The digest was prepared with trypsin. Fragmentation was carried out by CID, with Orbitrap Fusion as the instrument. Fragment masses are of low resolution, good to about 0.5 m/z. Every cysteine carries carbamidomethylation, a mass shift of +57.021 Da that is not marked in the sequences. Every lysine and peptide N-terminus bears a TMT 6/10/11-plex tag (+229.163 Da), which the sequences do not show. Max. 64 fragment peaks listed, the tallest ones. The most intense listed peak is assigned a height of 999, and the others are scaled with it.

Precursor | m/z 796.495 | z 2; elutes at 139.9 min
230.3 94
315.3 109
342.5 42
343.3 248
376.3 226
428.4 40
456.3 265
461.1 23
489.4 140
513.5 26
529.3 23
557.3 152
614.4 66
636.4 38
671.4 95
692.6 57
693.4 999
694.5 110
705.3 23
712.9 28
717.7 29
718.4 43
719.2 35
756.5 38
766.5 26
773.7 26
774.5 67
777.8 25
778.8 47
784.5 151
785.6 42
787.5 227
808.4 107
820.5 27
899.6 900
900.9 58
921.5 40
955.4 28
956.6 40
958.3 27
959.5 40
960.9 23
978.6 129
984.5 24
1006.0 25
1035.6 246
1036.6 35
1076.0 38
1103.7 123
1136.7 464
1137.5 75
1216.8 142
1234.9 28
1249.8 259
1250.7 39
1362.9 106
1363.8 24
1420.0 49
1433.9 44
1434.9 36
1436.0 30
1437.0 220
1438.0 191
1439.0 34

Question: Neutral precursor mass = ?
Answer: Applying (m/z − 1.00728) × 2 yields 1590.975 Da.

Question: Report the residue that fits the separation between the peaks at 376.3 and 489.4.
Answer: With a residue mass of 113.1, leucine or isoleucine (L/I) matches the gap of 113.1.

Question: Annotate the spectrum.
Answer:
y4 693.4
b7 899.6
y9 1136.7
b2 456.3
y10 1249.8
b1 343.3
y8 1035.6
parent-H2O++ 787.5
y1 376.3
b3 557.3
b6 784.5
b10 1216.8
y2 489.4
y7 978.6
b9 1103.7
y4 isotope 694.5
a1 315.3
y5 808.4
b5 671.4
y9 isotope 1137.5
b4 614.4
b6 isotope 785.6
b8 956.6
a2 428.4
y6 921.5
y10 isotope 1250.7
a6 756.5
y3 636.4
y8 isotope 1036.6
b6-H2O 766.5

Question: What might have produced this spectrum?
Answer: LITGGLDGFLK
Certainty: confident